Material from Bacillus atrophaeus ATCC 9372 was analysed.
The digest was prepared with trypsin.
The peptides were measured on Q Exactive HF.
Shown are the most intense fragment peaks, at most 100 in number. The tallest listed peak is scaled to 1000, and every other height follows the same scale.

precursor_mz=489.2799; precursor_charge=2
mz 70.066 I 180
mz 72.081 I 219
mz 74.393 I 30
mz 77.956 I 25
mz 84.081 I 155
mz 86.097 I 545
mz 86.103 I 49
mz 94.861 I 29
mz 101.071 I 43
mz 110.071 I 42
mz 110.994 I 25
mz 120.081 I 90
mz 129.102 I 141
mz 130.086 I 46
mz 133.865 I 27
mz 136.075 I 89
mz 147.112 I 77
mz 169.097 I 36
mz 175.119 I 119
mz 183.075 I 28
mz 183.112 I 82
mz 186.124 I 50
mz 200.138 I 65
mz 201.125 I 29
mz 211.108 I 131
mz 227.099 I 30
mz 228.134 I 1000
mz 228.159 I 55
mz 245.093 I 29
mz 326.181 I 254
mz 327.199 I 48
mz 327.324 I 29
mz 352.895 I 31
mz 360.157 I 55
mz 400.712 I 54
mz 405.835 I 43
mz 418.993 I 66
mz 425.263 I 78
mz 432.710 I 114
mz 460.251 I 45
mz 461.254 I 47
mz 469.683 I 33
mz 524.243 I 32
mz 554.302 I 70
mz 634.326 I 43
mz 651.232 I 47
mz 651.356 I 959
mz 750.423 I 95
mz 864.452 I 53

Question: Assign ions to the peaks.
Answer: 175.12 is y1; 425.26 is y3; 554.30 is y4; 651.36 is y5; 326.18 is y5++; 750.42 is y6; 228.13 is b2; 327.20 is b3; 634.33 is y5-NH3; 211.11 is b2-NH3; 200.14 is a2; 70.07 is P immonium; 72.08 is V immonium; 86.10 is L/I immonium; 110.07 is H immonium

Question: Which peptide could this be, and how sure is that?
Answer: LNVPEHIR
Posterior probability: 99%
Alternatives: none found

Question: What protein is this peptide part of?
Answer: Redox-sensing transcriptional repressor Rex (rex, A0ABM5LTB1), residues 181 to 188.

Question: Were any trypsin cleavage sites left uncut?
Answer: No, none.

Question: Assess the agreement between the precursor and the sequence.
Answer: The deviation from the calculated m/z of 489.2800 is -0.2 ppm.